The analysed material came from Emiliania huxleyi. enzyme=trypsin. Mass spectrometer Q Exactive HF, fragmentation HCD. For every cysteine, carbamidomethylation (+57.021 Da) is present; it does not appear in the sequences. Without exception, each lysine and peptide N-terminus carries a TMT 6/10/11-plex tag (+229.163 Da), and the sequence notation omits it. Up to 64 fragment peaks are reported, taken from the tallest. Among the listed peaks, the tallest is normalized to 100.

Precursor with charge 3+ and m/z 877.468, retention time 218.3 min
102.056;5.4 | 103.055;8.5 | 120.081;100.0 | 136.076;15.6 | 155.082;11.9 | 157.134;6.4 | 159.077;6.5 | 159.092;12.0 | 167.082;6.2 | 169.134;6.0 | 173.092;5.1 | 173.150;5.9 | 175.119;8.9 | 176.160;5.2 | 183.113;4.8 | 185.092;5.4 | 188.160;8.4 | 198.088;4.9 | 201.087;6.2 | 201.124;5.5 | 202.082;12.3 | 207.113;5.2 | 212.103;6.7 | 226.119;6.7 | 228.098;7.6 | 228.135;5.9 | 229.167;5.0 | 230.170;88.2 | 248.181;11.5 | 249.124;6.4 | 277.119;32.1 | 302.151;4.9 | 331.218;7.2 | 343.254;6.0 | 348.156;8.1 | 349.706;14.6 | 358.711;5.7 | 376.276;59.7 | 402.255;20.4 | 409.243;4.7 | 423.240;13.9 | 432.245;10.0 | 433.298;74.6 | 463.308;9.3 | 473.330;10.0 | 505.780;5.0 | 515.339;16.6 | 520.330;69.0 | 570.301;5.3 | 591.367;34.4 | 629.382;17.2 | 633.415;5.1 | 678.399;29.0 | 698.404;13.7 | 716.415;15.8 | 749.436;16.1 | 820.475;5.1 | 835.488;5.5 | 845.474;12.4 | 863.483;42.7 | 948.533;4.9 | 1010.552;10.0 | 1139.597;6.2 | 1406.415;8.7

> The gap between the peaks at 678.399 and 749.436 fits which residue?
Spacing 71.037 -> alanine (A), residue mass 71.037.

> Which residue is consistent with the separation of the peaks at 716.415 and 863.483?
Between the peaks lies a gap of 147.068, matching phenylalanine (F), for which the residue mass is 147.068.

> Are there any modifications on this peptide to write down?
No.

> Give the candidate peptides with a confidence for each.
- TAINSFFEALNSGTAGAASASGK (0.99)

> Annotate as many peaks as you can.
ion	m/z
immonium E	102.056
immonium F	120.081
int TA-H2O	155.082
int GT	159.077
int TA	173.092
int EA	201.087
int NS	202.082
int IN	228.135
whole tag	230.170
int FE-CO	249.124
int FE	277.119
b1	331.218
int FEA	348.156
y1	376.276
b2	402.255
y2	433.298
b3	515.339
y3	520.330
y4	591.367
b4	629.382
y5	678.399
b5-H2O	698.404
b5	716.415
y6	749.436
y7	820.475
a6	835.488
b6-H2O	845.474
b6	863.483
y9	948.533
b7	1010.552
b8	1139.597

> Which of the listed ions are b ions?
b1, b2, b3, b4, b5, b6, b7 and b8.